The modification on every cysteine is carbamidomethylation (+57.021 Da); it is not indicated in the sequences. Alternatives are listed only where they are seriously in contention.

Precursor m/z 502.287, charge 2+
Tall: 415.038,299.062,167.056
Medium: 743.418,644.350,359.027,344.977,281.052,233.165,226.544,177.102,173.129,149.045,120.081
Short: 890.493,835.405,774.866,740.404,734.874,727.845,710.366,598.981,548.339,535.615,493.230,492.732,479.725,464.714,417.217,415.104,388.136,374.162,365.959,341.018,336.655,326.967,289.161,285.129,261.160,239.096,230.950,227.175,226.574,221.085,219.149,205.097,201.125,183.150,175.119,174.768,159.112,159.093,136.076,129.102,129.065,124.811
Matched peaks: 175.119 y1, 289.161 y3, 417.217 y4, 644.350 y6, 743.418 y7, 890.493 y8, 261.160 b2, 233.165 a2, 120.081 immonium F
ID: LFVNLQGGR, 99%
Elemental formula: C45H74N14O12
Calculated mass: 1002.5611 Da
Share of listed intensity explained: 18%
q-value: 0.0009
Observed mass: 1002.559 Da
Residues whose order the peaks leave open: N4-L5

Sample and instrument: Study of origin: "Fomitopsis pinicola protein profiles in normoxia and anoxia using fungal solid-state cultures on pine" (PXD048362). Sample source (organism): Fomitopsis pinicola. The peptides result from digestion with trypsin. Instrument: Orbitrap Exploris 480.